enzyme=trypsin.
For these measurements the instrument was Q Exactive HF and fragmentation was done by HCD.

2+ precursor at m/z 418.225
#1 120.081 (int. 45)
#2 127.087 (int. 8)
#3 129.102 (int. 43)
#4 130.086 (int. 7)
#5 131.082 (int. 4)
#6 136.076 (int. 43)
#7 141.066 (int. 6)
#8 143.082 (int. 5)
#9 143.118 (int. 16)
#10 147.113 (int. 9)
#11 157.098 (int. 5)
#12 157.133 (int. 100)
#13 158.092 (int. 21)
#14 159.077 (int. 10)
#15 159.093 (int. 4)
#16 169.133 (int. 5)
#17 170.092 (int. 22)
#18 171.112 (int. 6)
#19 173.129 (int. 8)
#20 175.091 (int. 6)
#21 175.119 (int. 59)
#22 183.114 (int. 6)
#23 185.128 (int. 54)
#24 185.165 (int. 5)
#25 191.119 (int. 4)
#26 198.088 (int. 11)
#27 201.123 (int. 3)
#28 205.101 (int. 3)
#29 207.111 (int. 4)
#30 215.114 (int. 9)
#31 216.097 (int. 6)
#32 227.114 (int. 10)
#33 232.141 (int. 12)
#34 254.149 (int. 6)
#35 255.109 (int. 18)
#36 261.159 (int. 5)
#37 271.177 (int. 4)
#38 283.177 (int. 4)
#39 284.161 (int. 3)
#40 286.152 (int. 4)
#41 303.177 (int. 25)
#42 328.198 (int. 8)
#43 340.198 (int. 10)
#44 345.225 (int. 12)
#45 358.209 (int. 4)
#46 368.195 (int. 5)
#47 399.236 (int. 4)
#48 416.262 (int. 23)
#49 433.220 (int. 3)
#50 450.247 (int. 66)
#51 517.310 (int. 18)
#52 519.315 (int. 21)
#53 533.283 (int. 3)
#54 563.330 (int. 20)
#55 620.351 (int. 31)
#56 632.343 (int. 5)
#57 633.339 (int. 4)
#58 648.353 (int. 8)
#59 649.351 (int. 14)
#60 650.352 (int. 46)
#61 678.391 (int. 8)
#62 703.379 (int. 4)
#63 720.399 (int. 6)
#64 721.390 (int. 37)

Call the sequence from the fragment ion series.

Neutral precursor mass: 834.435 Da, from m/z 418.225 at charge 2+.

y ions: C-terminus first, starting mass water plus a proton (19.018):
y1 175.119: +156.101 = R
y2 232.141: +57.022 = G
y3 303.177: +71.036 = A
y4 450.247: +147.070 = F
y5 563.330: +113.083 = L/I
y6 620.351: +57.021 = G
Intact peptide (MH+) less the final y ion: 215.09 = maybe N + T, or Q + S; order not shown

What the steps support is [215.09 Da]GLFAGR; they leave the rest open. Mass does not tell L from I, so L stands for either.

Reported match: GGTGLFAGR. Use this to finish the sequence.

- GGT: calculated 215.091, observed 215.09
Calculated mass 834.435 Da; observed 834.435 Da.

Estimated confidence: 0.99
Fragment annotation:
* 175.12 = y1
* 232.14 = y2
* 303.18 = y3
* 450.25 = y4
* 563.33 = y5
* 620.35 = y6
* 216.10 = b3
* 158.09 = y1-NH3
* 215.11 = y2-NH3
* 286.15 = y3-NH3
* 433.22 = y4-NH3
* 198.09 = b3-H2O
* 255.11 = b4-H2O
* 368.20 = b5-H2O
* 120.08 = imm(F)
* 159.09 = y1-NH3 isotope